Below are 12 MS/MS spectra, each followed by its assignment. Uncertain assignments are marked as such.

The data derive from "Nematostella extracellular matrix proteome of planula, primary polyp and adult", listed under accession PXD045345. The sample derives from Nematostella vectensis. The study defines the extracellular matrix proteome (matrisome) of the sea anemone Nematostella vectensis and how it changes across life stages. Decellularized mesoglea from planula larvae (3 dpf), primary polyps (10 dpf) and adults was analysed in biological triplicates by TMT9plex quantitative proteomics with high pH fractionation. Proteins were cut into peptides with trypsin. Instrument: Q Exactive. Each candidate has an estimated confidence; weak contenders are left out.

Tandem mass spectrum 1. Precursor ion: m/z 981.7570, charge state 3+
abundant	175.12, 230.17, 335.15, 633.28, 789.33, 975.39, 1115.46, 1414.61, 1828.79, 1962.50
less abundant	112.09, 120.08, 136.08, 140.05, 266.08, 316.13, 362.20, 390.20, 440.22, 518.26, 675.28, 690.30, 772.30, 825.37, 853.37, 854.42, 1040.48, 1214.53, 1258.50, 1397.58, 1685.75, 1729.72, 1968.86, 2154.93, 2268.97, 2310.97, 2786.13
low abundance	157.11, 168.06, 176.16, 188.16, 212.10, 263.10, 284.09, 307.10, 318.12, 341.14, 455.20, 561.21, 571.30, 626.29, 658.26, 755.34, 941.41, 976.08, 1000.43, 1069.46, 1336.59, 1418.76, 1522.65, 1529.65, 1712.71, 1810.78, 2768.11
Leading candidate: [TMT6plex]-C[Carbamidomethyl]QDGYFDVPW[Dioxidation]RPADADNPNEC[Carbamidomethyl]R
Reliability: 90%
Marked peaks: imm(R-NH3) at 112.09, imm(F) at 120.08, imm(Y) at 136.08, y1-H2O at 157.11, y1 at 175.12, int. NP at 212.10, cleaved tag at 230.17, int. FD at 263.10, int. PW[Dioxidation] at 316.13, y2-NH3 at 318.12, y2 at 335.15, int. PNE at 341.14, a1 at 362.20, b1 at 390.20, int. RPAD at 440.22, b2 at 518.26, y4-NH3 at 561.21, int. VPW[Dioxidation]R at 571.30, b3 at 633.28, y5-NH3 at 658.26, y5 at 675.28, b4 at 690.30, int. PW[Dioxidation]RPAD at 755.34, y6-NH3 at 772.30, y6 at 789.33, a5 at 825.37, b5 at 853.37, y8 at 975.39, p-NH3+++ at 976.08, b6 at 1000.43, b16-NH3++ at 1069.46, b7 at 1115.46, b8 at 1214.53, y11 at 1258.50, y12-NH3 at 1397.58, y12 at 1414.61, b10 at 1529.65, b11 at 1685.75, y14-NH3 at 1712.71, y14 at 1729.72, y15-H2O at 1810.78, y15 at 1828.79, b14 at 1968.86, b16 at 2154.93, b17 at 2268.97, y19 at 2310.97

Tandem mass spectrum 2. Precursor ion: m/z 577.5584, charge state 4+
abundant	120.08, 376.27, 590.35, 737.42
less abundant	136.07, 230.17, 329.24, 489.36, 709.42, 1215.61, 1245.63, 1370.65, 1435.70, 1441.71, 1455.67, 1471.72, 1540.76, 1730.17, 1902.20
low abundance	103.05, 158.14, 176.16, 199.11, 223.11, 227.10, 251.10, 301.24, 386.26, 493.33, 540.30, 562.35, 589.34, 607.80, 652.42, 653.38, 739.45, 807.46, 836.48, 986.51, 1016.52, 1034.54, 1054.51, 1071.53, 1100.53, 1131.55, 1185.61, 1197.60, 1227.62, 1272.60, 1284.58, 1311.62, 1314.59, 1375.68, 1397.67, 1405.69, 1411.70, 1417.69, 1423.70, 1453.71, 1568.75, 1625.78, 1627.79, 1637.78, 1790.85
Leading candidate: [TMT6plex]-VFNFVPEPNSGLSYIK[TMT6plex] plus a potassium ion in place of a proton (+37.956 Da), site not determined
Reliability: 90%
Marked peaks: imm(F) at 120.08, imm(Y) at 136.07, int. SY-CO at 223.11, cleaved tag at 230.17, int. SY at 251.10, a1 at 301.24, b1 at 329.24, y1 at 376.27, y2 at 489.36, a3 at 562.35, b3 at 590.35, y3 at 652.42, a4 at 709.42, b4 at 737.42, y4 at 739.45, b5 at 836.48, b7 at 1100.53, b9 at 1311.62, y11-H2O at 1453.71, b11 at 1455.67, y11 at 1471.72, a12 at 1540.76, b12 at 1568.75, b13-H2O at 1637.78

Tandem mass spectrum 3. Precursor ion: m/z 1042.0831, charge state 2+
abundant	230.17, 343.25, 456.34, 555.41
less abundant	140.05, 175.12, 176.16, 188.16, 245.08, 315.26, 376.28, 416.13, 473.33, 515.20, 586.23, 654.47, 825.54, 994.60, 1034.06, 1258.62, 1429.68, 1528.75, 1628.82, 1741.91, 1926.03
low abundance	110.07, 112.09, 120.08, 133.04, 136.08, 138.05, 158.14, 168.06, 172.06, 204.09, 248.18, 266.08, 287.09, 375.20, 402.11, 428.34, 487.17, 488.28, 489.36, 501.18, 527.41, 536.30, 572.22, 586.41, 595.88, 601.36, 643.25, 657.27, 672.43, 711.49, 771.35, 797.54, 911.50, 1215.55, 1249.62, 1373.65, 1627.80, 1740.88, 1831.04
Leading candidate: [TMT6plex]-ILVVGNPANTNC[Carbamidomethyl]LIAQ[Deamidated]R
Reliability: 98%
Marked peaks: imm(R-NH3) at 112.09, imm(C(cam)) at 133.04, y1 at 175.12, cleaved tag at 230.17, a1 at 315.26, b1 at 343.25, y3 at 375.20, a2 at 428.34, b2 at 456.34, y4 at 488.28, a3 at 527.41, b3 at 555.41, y5 at 601.36, b4 at 654.47, b5 at 711.49, a6 at 797.54, b6 at 825.54, y11 at 1258.62, y13 at 1429.68, y14 at 1528.75

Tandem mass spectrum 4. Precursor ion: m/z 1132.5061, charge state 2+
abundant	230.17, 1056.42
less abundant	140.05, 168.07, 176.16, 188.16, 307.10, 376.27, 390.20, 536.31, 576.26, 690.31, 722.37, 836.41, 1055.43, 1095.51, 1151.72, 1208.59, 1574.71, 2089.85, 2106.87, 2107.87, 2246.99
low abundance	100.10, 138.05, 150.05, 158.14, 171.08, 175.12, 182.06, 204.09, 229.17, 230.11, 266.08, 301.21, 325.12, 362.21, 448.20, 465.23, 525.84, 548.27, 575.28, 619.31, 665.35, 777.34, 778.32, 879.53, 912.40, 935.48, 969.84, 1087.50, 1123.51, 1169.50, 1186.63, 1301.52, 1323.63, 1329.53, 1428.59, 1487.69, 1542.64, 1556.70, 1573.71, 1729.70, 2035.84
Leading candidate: no reliable match

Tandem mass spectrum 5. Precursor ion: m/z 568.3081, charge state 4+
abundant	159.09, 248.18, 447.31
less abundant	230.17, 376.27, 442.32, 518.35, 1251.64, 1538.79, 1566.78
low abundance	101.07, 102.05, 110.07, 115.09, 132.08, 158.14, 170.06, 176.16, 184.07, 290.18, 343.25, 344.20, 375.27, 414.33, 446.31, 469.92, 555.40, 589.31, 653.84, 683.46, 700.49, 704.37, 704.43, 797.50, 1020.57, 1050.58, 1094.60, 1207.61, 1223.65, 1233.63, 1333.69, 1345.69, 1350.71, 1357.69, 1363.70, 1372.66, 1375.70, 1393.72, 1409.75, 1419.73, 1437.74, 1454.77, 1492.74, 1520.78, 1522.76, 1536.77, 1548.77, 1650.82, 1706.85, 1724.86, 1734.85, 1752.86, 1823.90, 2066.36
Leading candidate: [TMT6plex]-LVIQNTSVEVSEWAAK[TMT6plex], carrying a calcium ion in place of two protons (+37.947 Da) at an undetermined site
Reliability: 90%
Marked peaks: imm(Q) at 101.07, imm(E) at 102.05, imm(W) at 159.09, cleaved tag at 230.17, b1 at 343.25, y4-NH3++ at 344.20, y1 at 376.27, a2 at 414.33, b2 at 442.32, y2 at 447.31, y3 at 518.35, b3 at 555.40, b4 at 683.46, y4 at 704.43, b5 at 797.50, a9 at 1223.65, b9-H2O at 1233.63, b9 at 1251.64, b10-NH3 at 1333.69, b10 at 1350.71, y10 at 1372.66, a11 at 1409.75, b11-H2O at 1419.73, b11 at 1437.74, a12 at 1538.79, b12-H2O at 1548.77, b12 at 1566.78, a13 at 1724.86, b13-H2O at 1734.85, b13 at 1752.86, b14 at 1823.90

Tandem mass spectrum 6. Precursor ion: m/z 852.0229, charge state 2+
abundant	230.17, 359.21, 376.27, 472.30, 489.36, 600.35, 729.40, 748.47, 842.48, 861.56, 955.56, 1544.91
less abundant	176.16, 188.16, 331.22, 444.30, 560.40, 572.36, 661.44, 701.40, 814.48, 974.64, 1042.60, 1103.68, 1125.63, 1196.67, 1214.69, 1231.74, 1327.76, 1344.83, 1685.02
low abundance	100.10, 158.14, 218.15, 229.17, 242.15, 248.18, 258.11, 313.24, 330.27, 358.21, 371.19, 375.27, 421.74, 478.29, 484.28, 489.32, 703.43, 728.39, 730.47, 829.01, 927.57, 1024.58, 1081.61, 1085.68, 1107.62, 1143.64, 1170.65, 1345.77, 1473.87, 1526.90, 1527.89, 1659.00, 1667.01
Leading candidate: [TMT6plex]-ELQQ[Deamidated]ILSTALK[TMT6plex]
Reliability: 99%
Marked peaks: cleaved tag at 230.17, int. LQ at 242.15, int. QQ[Deamidated] at 258.11, a1 at 331.22, b1 at 359.21, int. LQQ[Deamidated] at 371.19, y1 at 376.27, a2 at 444.30, b2 at 472.30, int. LQQ[Deamidated]I at 484.28, y2 at 489.36, y3 at 560.40, a3 at 572.36, b3 at 600.35, y4 at 661.44, a4 at 701.40, b4 at 729.40, y5-H2O at 730.47, y5 at 748.47, a5 at 814.48, b5 at 842.48, y6 at 861.56, a6 at 927.57, b6 at 955.56, y7 at 974.64, b7-H2O at 1024.58, b7 at 1042.60, y8-H2O at 1085.68, y8 at 1103.68, b8-H2O at 1125.63, b8 at 1143.64, b9-H2O at 1196.67, b9 at 1214.69, y9 at 1231.74, b10 at 1327.76, y10 at 1344.83

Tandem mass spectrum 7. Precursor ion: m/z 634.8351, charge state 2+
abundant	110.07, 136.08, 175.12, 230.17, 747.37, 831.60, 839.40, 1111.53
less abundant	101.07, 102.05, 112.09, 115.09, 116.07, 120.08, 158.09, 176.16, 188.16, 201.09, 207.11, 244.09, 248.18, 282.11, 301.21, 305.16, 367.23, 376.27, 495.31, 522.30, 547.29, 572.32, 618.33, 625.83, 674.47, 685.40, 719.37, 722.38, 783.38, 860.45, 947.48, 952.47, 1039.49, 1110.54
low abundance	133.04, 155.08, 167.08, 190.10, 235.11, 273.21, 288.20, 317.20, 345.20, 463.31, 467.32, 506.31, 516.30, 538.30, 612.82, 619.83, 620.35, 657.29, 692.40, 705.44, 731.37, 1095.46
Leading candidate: [TMT6plex]-STEAEISFR
Reliability: 99%
Marked peaks: imm(E) at 102.05, imm(R-NH3) at 112.09, imm(F) at 120.08, y1-NH3 at 158.09, y1 at 175.12, cleaved tag at 230.17, y2-NH3 at 305.16, b1 at 317.20, y4 at 522.30, b3 at 547.29, b4 at 618.33, p-H2O++ at 625.83, a5 at 719.37, y6 at 722.38, b5 at 747.37, b6 at 860.45, b7 at 947.48, y8 at 952.47

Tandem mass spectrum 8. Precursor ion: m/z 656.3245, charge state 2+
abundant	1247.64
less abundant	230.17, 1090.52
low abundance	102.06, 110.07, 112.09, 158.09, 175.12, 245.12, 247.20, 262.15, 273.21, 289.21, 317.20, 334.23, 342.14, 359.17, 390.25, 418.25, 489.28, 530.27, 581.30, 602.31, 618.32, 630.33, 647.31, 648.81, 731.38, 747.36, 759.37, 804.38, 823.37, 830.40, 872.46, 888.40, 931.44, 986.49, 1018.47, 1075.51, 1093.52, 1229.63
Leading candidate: [TMT6plex]-STM[Oxidation]Q[Deamidated]ELNSR
Reliability: 99%
Marked peaks: imm(E) at 102.06, imm(R-NH3) at 112.09, y1-NH3 at 158.09, y1 at 175.12, cleaved tag at 230.17, y2-NH3 at 245.12, y2 at 262.15, a1 at 289.21, b1 at 317.20, y3-NH3 at 359.17, a2 at 390.25, b2 at 418.25, y4 at 489.28, y5 at 618.32, b4-CH4SO at 630.33, p-H2O++ at 647.31, y6 at 747.36, b5-CH4SO at 759.37, b5 at 823.37, y7-CH4SO at 830.40, b6-CH4SO at 872.46, y8-CH4SO at 931.44, b7-CH4SO at 986.49

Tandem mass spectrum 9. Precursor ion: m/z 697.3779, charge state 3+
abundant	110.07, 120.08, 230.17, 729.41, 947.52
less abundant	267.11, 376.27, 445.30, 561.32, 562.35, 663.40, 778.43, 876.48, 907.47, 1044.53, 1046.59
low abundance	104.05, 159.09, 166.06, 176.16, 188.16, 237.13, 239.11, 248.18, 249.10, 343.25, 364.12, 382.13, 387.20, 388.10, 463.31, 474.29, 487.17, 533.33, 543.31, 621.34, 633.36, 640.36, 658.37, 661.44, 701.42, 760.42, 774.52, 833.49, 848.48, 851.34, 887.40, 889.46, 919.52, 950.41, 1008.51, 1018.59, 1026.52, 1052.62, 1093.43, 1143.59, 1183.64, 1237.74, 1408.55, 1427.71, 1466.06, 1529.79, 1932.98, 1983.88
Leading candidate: [TMT6plex]-PFSPAFAVHEDTWK[TMT6plex]
Reliability: 99%
Marked peaks: imm(H) at 110.07, imm(F) at 120.08, imm(W) at 159.09, cleaved tag at 230.17, int. VH at 237.13, int. HE-CO at 239.11, int. HE-H2O at 249.10, int. HE at 267.11, int. HED-H2O at 364.12, y1 at 376.27, int. HED at 382.13, int. PAFA at 387.20, b2 at 474.29, a3 at 533.33, b3-H2O at 543.31, b3 at 561.32, y2 at 562.35, b4-H2O at 640.36, b4 at 658.37, y3 at 663.40, a5 at 701.42, b5 at 729.41, y4-H2O at 760.42, y4 at 778.43, a6 at 848.48, b6 at 876.48, y5-H2O at 889.46, y5 at 907.47, a7 at 919.52, b7 at 947.52, a8 at 1018.59, y6-H2O at 1026.52, y6 at 1044.53, b8 at 1046.59, y7 at 1143.59, b9 at 1183.64, b11 at 1427.71, y11 at 1529.79

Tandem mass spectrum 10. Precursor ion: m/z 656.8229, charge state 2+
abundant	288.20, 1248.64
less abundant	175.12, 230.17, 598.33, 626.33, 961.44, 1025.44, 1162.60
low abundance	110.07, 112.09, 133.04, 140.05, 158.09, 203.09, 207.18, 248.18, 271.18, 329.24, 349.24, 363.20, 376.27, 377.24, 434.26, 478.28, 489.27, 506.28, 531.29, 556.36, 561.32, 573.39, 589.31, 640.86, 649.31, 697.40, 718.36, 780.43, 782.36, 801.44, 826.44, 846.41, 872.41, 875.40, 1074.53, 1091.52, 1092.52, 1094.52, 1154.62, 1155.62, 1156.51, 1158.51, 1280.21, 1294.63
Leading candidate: [TMT6plex]-FEM[Oxidation]EQN[Deamidated]LR
Reliability: 98%
Marked peaks: imm(R-NH3) at 112.09, y1-NH3 at 158.09, y1 at 175.12, cleaved tag at 230.17, y2-NH3 at 271.18, y2 at 288.20, a1 at 349.24, b1 at 377.24, a2 at 478.28, b2 at 506.28, y4 at 531.29, b3-CH4SO at 589.31, b4-CH4SO at 718.36, b4 at 782.36, b5-CH4SO at 846.41, y7-CH4SO at 872.41, b6-CH4SO at 961.44, b6 at 1025.44, b7-CH4SO at 1074.53

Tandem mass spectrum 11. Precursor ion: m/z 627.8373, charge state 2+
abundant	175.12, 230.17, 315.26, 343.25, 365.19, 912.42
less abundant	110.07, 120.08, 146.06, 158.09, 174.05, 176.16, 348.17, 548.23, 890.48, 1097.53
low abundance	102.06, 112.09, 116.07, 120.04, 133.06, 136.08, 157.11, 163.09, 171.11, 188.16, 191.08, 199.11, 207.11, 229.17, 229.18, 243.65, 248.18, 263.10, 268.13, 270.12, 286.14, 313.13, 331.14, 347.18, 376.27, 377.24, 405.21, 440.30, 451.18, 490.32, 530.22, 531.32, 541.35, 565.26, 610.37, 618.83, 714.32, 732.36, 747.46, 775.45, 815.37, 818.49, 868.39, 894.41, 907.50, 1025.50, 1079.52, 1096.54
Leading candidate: [TMT6plex]-LPTSFDW[Trp->Kynurenin]R
Reliability: 90%
Marked peaks: imm(R-NH3) at 112.09, imm(F) at 120.08, y1-H2O at 157.11, y1-NH3 at 158.09, int. PT-CO at 171.11, y1 at 175.12, int. PT at 199.11, cleaved tag at 230.17, int. FD at 263.10, int. PTS-H2O at 268.13, int. PTS at 286.14, a1 at 315.26, b1 at 343.25, y2-H2O at 347.18, y2-NH3 at 348.17, y2 at 365.19, b2 at 440.30, int. TSFD at 451.18, b3 at 541.35, int. PTSFD at 548.23, b4-H2O at 610.37, p-H2O++ at 618.83, y5 at 714.32, a5 at 747.46, b5 at 775.45, y6 at 815.37, b6 at 890.48, y7-H2O at 894.41, y7 at 912.42

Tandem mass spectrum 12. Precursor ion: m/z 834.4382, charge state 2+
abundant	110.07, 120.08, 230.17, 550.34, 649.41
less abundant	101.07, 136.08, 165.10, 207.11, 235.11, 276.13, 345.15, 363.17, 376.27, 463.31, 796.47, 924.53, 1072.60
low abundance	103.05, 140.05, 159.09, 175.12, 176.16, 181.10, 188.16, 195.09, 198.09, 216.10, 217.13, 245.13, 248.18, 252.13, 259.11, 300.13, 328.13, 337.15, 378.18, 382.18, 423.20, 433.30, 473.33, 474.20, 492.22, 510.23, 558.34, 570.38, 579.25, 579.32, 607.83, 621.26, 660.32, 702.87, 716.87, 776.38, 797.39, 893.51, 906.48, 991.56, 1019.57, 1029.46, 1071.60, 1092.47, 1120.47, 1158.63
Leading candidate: FSFQSFQFVSSK[TMT6plex]
Reliability: 99%
Marked peaks: imm(Q) at 101.07, imm(F) at 120.08, int. QS-H2O at 198.09, a2 at 207.11, int. QS at 216.10, cleaved tag at 230.17, b2 at 235.11, int. FQ at 276.13, int. SFQ-H2O at 345.15, int. SFQ at 363.17, y1 at 376.27, b3 at 382.18, int. FQF at 423.20, y2 at 463.31, b4-H2O at 492.22, b4 at 510.23, y3 at 550.34, b5-H2O at 579.25, y4 at 649.41, y5 at 796.47, y6 at 924.53, y7 at 1071.60, y8 at 1158.63